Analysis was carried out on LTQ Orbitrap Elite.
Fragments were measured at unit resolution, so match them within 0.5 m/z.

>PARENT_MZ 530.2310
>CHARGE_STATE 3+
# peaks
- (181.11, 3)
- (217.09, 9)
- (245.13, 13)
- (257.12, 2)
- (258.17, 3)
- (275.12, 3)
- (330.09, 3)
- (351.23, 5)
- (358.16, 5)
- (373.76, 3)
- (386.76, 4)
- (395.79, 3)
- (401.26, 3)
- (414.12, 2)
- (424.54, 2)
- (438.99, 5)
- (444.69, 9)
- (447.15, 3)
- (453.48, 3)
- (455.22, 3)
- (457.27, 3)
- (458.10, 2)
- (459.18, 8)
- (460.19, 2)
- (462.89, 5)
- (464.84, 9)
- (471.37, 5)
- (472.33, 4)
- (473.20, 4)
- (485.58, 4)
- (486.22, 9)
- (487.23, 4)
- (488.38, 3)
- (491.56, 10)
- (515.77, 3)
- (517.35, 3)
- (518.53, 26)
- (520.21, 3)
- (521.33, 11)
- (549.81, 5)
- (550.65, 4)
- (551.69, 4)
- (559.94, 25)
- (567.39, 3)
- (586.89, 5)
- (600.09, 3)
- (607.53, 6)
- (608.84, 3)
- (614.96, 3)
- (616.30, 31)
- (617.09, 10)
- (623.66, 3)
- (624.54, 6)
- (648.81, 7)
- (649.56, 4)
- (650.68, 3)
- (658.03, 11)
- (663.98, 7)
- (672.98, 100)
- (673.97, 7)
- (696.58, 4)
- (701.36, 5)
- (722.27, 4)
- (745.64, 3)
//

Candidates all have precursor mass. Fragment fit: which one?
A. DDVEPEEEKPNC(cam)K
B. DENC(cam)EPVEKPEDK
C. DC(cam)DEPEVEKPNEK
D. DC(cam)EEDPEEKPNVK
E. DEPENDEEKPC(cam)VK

Option B, DENC(cam)EPVEKPEDK.

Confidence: 98%
Annotated peaks: a2 (217.09); b2 or y2-NH3 (245.13); y5 (616.30); y11^2 (672.98)